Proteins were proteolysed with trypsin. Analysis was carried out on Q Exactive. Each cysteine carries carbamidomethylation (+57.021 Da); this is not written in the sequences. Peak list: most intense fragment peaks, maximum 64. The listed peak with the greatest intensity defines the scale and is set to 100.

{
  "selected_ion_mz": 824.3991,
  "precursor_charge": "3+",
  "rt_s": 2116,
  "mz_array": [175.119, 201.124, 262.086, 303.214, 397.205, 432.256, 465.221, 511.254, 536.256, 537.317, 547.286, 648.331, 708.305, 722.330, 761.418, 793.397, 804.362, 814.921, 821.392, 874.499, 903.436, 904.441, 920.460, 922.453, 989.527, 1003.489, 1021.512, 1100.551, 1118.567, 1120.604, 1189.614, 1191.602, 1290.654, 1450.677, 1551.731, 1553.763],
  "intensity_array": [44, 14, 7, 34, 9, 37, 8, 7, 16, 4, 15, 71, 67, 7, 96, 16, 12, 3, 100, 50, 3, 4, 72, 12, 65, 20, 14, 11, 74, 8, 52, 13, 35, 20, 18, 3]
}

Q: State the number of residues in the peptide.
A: The peptide has 22 residues.

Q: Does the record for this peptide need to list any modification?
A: Negative.

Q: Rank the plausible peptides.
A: VNNHAGDIVTCTAEDILTDEKR (confidence 0.99)

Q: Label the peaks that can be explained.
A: 175.119 = y(1), 201.124 = int(VT), 262.086 = int(TC), 303.214 = y(2), 432.256 = y(3), 465.221 = b(4), 511.254 = b(10)++, 536.256 = b(5), 547.286 = y(4), 648.331 = y(5), 708.305 = b(7), 761.418 = y(6), 793.397 = a(8), 804.362 = b(8)-NH3, 821.392 = b(8), 874.499 = y(7), 903.436 = b(9)-NH3, 904.441 = b(9)-NH3 13C, 920.460 = b(9), 989.527 = y(8), 1003.489 = b(10)-H2O, 1021.512 = b(10), 1100.551 = y(9)-H2O, 1118.567 = y(9), 1189.614 = y(10), 1290.654 = y(11), 1450.677 = y(12), 1551.731 = y(13)

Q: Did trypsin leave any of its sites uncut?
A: Count: 1. Location: after K21.